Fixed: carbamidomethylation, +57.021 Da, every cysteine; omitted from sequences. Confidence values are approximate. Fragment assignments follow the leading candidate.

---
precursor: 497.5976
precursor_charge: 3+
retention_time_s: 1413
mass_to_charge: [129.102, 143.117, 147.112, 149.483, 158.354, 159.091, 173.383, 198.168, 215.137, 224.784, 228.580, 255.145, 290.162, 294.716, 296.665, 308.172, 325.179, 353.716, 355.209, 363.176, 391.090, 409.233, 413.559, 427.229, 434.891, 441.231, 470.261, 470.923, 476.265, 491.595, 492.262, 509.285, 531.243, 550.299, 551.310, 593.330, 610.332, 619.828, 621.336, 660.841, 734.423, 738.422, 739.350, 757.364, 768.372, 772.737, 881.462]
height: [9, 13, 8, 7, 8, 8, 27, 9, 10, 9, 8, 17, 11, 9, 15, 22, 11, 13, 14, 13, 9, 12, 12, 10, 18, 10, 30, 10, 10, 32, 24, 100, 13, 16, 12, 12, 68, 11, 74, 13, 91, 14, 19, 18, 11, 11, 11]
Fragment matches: 129.102 (y1-H2O), 143.117 (a2), 147.112 (y1), 255.145 (y5²⁺), 290.162 (b3-H2O), 296.665 (y6-H2O²⁺), 308.172 (b3), 355.209 (y3), 363.176 (internal PGHA), 441.231 (b8²⁺), 476.265 (prec-CH4SO³⁺), 491.595 (prec-H2O³⁺), 492.262 (y5-NH3), 509.285 (y5), 550.299 (b5), 610.332 (y6), 621.336 (b6), 660.841 (y12²⁺), 734.423 (b7), 739.350 (y7-H2O), 757.364 (y7), 881.462 (b8)
Matches:
- GLHLEALM(+15.99)TPGHAK [0.99]
Modified residues: oxidation on M8
Molecular formula: C65H107N19O19S
Calculated mass: 1489.7711 Da
Precursor error: -0.1 ppm
From protein: Hydroxyacylglutathione hydrolase (gloB1, A0A0D8FVL8)
Measured neutral mass: 1489.771 Da
Order taken from the database: G1-L2, L4-E5, P10-G11, H12-A13

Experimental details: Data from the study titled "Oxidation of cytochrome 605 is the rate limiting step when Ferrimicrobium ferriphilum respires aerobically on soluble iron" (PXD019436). The analysed material came from Ferrimicrobium acidiphilum DSM 19497. Sample details: strain: DSM 19497; material: cells. The protein sample was treated with trypsin for digestion. Spectra were recorded on Orbitrap Fusion using HCD fragmentation.